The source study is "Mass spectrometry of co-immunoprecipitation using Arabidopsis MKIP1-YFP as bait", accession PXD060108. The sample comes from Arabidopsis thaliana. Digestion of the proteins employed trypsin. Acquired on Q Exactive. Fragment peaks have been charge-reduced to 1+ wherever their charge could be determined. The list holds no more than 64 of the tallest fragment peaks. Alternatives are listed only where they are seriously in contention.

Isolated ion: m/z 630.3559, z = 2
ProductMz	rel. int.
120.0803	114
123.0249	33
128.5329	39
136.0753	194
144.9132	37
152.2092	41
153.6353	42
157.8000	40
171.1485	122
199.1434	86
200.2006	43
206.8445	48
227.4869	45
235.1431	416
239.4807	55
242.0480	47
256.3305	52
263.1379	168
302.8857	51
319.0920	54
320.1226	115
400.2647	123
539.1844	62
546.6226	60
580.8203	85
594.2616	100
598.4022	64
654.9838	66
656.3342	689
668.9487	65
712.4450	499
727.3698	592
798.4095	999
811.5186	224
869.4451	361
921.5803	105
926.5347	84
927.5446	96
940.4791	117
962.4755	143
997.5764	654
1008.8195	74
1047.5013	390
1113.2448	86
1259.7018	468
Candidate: VYADVNVVRPK (confidence 99%)
Elemental formula: C57H94N16O16
Precursor mass error: -4.9 ppm
Cleavages seen: 7 of 10
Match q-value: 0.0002
Marked peaks:
400.2647	y(3)+
598.4022	y(5)+
712.4450	y(6)+
811.5186	y(7)+
926.5347	y(8)+
997.5764	y(9)+
580.8203	y(10)++
263.1379	b(2)+
235.1431	a(2)+
1259.7018	prec+
136.0753	immonium Y
927.5446	y(8)+ iso1